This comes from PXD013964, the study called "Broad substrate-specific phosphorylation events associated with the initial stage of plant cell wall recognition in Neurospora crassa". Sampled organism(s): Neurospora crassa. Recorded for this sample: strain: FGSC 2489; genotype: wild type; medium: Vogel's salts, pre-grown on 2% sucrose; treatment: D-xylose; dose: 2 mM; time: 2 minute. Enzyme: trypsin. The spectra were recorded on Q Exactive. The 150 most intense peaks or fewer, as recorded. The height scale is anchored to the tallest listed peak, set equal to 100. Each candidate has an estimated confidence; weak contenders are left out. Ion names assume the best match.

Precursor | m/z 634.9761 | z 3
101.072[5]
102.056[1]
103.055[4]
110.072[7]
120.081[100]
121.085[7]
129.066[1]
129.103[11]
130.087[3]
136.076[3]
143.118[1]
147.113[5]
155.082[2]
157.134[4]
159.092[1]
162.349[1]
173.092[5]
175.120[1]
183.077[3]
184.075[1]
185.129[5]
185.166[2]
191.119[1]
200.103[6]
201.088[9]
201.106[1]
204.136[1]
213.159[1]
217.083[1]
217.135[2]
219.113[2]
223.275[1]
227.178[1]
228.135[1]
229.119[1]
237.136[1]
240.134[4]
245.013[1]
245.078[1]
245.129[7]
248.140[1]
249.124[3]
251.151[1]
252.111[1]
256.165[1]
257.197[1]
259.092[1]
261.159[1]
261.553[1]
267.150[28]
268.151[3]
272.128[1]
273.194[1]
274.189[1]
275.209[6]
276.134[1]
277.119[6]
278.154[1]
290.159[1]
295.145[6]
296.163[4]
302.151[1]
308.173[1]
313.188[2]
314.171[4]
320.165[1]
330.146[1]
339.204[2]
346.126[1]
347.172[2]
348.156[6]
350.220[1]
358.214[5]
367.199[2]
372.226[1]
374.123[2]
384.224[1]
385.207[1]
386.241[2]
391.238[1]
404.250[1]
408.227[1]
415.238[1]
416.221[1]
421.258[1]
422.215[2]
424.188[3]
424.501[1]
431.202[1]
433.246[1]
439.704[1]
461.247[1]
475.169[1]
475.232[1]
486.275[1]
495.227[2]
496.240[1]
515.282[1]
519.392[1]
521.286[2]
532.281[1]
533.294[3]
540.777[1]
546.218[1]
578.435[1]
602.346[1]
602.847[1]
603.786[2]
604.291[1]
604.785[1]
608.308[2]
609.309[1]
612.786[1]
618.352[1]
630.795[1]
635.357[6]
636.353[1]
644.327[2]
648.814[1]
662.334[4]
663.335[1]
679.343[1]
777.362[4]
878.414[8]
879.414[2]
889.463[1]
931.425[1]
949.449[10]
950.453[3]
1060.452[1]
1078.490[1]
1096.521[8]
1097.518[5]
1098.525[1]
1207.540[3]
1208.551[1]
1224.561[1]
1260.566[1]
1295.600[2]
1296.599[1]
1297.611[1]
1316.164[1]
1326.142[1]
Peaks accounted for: {"147.113": "y1 +K", "275.209": "y2 +K", "404.250": "y3 +E", "533.294": "y4 +E", "267.150": "y4²⁺", "662.334": "y5 +E", "777.362": "y6 +D", "878.414": "y7 +T", "439.704": "y7²⁺", "949.449": "y8 +A", "475.232": "y8²⁺", "1096.521": "y9 +F", "1224.561": "y10 +Q", "612.786": "y10²⁺", "1295.600": "y11 +A", "295.145": "b2 +FF", "424.188": "b3 +E", "495.227": "b4 +A", "608.308": "b5 +L", "679.343": "b6 +A", "129.103": "y1-H2O", "130.087": "y1-NH3", "257.197": "y2-H2O", "386.241": "y3-H2O", "515.282": "y4-H2O", "644.327": "y5-H2O", "431.202": "y7-NH3²⁺", "931.425": "y8-H2O", "1207.540": "y10-NH3", "603.786": "y10-H2O²⁺", "155.082": "int AT-H2O", "157.134": "int AL-CO", "173.092": "int AT", "183.077": "int EA-H2O", "185.129": "int AL", "191.119": "int FA-CO", "200.103": "int AQ", "201.088": "int EA", "217.083": "int TD", "219.113": "int FA", "245.078": "int DE", "248.140": "int QF-CO", "249.124": "int FE-CO", "256.165": "int ALA", "259.092": "int EE", "276.134": "int QF", "277.119": "int FE", "296.163": "int EAL-H2O", "313.188": "int LAQ", "314.171": "int EAL", "330.146": "int FEA-H2O", "346.126": "int TDE", "347.172": "int AQF", "348.156": "int FEA", "374.123": "int DEE", "384.224": "int ALAQ", "385.207": "int EALA", "475.169": "int TDEE", "101.072": "imm(Q)", "102.056": "imm(E)", "120.081": "imm(F)", "121.085": "imm(F) M+1", "201.106": "int AQ M+1", "604.291": "y10-H2O²⁺ M+1", "609.309": "b5 M+1", "663.335": "y5 M+1", "879.414": "y7 M+1", "950.453": "y8 M+1", "1097.518": "y9 M+1", "1098.525": "y9 M+2", "1208.551": "y10-NH3 M+1", "1296.599": "y11 M+1", "1297.611": "y11 M+2"}
Putative peptide: FFEALAQFATDEEEKK
Chance of being right: 99%
Molecular formula: C87H127N19O29 | Share of listed intensity explained: 79% | Cleavages seen: 14 of 15 | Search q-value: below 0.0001 | From protein: assimilatory sulfite reductase (NADPH) (cys-2, Q7RZE3) | Residues: 745-760 | Species: Neurospora crassa | Precursor neutral mass: 1901.906 Da